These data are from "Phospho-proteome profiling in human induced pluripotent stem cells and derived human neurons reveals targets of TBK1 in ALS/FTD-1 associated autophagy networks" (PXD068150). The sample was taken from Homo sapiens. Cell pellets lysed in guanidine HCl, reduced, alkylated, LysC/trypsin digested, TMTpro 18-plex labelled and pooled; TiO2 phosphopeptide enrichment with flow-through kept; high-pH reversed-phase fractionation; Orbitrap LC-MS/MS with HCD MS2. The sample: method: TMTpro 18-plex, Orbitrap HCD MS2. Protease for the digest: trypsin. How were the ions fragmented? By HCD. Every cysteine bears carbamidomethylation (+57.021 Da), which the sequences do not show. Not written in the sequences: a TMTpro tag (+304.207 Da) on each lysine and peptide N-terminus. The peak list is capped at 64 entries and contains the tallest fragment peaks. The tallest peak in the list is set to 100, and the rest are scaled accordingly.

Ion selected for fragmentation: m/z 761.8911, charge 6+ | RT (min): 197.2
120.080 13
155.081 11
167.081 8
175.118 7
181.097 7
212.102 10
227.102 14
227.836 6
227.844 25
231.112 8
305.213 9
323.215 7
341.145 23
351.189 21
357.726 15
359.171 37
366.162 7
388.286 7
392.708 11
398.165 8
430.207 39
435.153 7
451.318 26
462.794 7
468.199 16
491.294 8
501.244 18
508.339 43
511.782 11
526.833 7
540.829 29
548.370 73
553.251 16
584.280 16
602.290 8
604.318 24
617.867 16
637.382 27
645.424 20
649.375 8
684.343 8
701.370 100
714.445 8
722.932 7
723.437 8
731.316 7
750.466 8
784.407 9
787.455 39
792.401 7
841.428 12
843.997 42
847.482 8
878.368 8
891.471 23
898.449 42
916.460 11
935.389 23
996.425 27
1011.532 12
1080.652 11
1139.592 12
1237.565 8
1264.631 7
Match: EDKVPGPLEIPS[Phospho]GM[Oxidation]EDAGPGADIIGVNGQGPNLEGK
Confidence: 90%
Not ruled out: n/a
Chemical formula: C176[13C]21H321N44[15N]6O68PS | Matched intensity: 28% | Bond coverage: 10 of 35 | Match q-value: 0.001 | Protein: Nestin (NES, P48681) | Position in protein: 1510-1545 | Taxon: Homo sapiens | Residues the ladder does not order: E1-K3, P5-G6, P7-L8, P11-N32
Assigned peaks: y1 = 451.318 | y2 = 508.339 | y3 = 637.382 | y4 = 750.466 | b3(2+) = 491.294 | b4 = 1080.652 | b4(2+) = 540.829 | b6(2+) = 617.867 | b8(2+) = 722.932 | b9(2+) = 787.455 | b10(2+) = 843.997 | y5-NH3 = 847.482 | int GPG = 212.102 | int DAGP = 341.145 | intact tag = 305.213 | b8(2+)+i = 723.437